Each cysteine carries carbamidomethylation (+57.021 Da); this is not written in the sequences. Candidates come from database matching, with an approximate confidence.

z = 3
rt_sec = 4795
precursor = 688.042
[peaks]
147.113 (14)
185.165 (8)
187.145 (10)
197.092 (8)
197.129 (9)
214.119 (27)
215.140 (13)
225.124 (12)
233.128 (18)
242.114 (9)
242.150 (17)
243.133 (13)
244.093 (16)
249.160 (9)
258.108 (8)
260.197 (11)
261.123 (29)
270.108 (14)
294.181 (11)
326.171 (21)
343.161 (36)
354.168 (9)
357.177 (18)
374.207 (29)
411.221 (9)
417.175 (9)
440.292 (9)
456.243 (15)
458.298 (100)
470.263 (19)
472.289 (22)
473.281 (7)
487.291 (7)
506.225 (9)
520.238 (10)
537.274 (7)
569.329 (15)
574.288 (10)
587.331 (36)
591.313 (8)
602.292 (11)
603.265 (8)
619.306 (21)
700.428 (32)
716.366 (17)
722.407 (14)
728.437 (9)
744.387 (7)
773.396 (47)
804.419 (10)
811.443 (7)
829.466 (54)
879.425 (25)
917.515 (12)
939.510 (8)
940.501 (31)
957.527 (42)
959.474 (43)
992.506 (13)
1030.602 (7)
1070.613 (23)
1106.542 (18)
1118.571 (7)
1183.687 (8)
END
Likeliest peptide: VNEIYPYLLQELQ[Deamidated]PTLK
Certainty: confident
Mods: deamidation on Q13
Theoretical neutral mass: 2061.1034 Da
Neutral mass: 2061.104 Da
Residues whose order the peaks leave open: V1-N2, P14-T15
Annotation: y1 at 147.113, int TL-28 at 187.145, b2-17 at 197.092, int TL-18 at 197.129, b2 at 214.119, int TL at 215.140, int EI-18 at 225.124, int YP-28 at 233.128, int LQ at 242.150, int EI at 243.133, int NE at 244.093, int QE at 258.108, y2 at 260.197, int YP at 261.123, b3 at 343.161, int NEI at 357.177, int IYP at 374.207, y4-18 at 440.292, b4 at 456.243, y4 at 458.298, y8-18^2+ at 470.263, int PYLL at 487.291, int NEIY at 520.238, int IYPY at 537.274, y5-18 at 569.329, y5 at 587.331, a5 at 591.313, b5-17 at 602.292, b5 at 619.306, y6 at 700.428, b6 at 716.366, y12^2+ at 722.407, y7 at 829.466, b7 at 879.425, y8-18 at 939.510, y8-17 at 940.501, y8 at 957.527, b8 at 992.506, y9 at 1070.613, y10 at 1183.687

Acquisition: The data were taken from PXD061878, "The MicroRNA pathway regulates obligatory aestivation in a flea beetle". The sample material stems from Psylliodes chrysocephalus. Sample details: material: whole body, adult females (pool of 4). Digest: trypsin. Instrument and fragmentation method: Q Exactive, HCD.